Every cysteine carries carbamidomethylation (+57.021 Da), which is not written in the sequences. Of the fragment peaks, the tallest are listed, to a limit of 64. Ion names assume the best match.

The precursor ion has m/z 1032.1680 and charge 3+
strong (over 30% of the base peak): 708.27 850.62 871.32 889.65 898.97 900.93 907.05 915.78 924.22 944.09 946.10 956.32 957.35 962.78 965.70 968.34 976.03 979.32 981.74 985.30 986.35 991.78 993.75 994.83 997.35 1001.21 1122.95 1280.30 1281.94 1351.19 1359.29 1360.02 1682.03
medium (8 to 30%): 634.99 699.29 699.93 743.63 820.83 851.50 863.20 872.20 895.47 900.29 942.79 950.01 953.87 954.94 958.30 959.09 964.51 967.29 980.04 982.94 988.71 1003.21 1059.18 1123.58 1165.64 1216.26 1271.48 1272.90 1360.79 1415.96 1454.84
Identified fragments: {"850.62": "y_9", "979.32": "y_10 +E", "1165.64": "y_12 +SV", "1454.84": "y_15 +TST", "820.83": "b_14²⁺", "871.32": "b_15²⁺ +T", "965.70": "b_17²⁺ +ST", "1122.95": "b_20²⁺ +SVE", "1280.30": "b_23²⁺ +NAE", "1359.29": "b_25²⁺ +SA", "968.34": "b_27³⁺ +KG", "997.35": "b_28³⁺ +S", "851.50": "y_9+i"}
Match: DRKKSKNKNGEEPETSTSVENAESAKGSS, 90%
Mods: none | Mass error: +0.4 ppm | Intensity explained: 26% | Bonds covered: 9 of 28 | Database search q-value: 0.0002 | Source protein: Single-stranded TG1-3 DNA-binding protein (tcg1, Q9HEQ9) | Protein positions: 135-163 | Taxon: Schizosaccharomyces pombe | Neutral mass: 3093.482 Da

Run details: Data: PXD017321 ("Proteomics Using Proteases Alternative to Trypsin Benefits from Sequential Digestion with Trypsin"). The biological source of the sample is Schizosaccharomyces pombe OY26. Experimental condition: strain: oy26; material: whole cell lysate; extract: in-gel digest with AspN. Digestion was done with Asp-N. Spectra were acquired by CID fragmentation; the instrument was LTQ Orbitrap Elite. Fragment m/z values are accurate only to about 0.5.